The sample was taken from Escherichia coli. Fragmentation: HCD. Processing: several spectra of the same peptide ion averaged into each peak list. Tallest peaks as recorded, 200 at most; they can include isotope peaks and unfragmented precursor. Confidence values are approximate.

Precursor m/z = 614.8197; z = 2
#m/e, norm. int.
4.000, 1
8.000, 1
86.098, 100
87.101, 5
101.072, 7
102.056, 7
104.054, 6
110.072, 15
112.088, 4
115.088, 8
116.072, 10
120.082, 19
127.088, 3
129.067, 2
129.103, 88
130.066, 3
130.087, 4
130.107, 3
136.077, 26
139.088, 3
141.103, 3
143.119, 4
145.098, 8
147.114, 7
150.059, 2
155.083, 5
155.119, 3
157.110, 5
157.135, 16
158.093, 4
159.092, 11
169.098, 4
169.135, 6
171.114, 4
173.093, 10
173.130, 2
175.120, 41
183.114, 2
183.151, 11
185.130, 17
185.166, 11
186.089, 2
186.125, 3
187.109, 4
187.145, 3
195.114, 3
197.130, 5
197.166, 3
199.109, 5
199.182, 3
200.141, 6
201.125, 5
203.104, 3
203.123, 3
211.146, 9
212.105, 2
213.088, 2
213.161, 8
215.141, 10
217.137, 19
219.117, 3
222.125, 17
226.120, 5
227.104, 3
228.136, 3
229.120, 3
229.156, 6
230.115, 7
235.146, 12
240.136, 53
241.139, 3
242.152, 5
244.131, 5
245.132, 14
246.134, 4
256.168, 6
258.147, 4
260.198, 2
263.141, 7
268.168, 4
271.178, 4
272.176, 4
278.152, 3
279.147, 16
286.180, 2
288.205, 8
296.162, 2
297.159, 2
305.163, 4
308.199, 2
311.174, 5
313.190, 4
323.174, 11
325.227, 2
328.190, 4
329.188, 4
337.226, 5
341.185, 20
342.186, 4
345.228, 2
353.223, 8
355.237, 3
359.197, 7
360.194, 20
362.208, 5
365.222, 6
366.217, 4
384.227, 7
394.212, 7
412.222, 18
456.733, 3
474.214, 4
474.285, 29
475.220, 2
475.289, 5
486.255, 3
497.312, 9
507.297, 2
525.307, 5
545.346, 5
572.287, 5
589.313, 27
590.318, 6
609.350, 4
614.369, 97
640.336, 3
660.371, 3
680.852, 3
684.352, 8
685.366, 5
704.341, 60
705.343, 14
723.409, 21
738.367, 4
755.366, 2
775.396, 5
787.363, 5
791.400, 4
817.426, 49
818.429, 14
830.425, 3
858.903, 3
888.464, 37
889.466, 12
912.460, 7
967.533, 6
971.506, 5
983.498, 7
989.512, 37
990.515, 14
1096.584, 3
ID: Q[Gln->pyro-Glu]KTALDDWLR
Estimated confidence: 99%
Alternative assignments: none in contention
Theoretical neutral mass: 1227.6248 Da
Share of listed intensity explained: 49%
Residues the ladder does not order: Q1-K2
Fragment assignments: Imm-L/I 86.10, Imm-L/I 13C 87.10, Imm-R-NH3 112.09, internal-TA-CO 145.10, internal-TA-H2O 155.08, y_1-H2O 157.11, internal-AL-CO 157.14, y_1-NH3 158.09, Imm-W 159.09, internal-TA 173.09, y_1 175.12, internal-AL 185.13, internal-LD-CO 201.13, b_2-H2O 222.13, internal-LD 229.12, b_2 240.14, b_2 13C 241.14, internal-TAL-H2O 268.17, y_2-NH3 271.18, internal-TAL 286.18, y_2 288.21, a_3 313.19, b_3-H2O 323.17, b_3 341.19, b_3 13C 342.19, a_4 384.23, b_4-H2O 394.21, b_4 412.22, y_3 474.29, y_3 13C 475.29, y_8-H2O^2+ 486.26, a_5 497.31, b_5-H2O 507.30, b_5 525.31, y_4-NH3 572.29, y_4 589.31, y_4 13C 590.32, b_6 640.34, y_5 704.34, y_5 13C 705.34, b_7 755.37, y_6 817.43, y_6 13C 818.43, y_7 888.46, y_7 13C 889.47, y_8-H2O 971.51, y_8 989.51, y_8 13C 990.52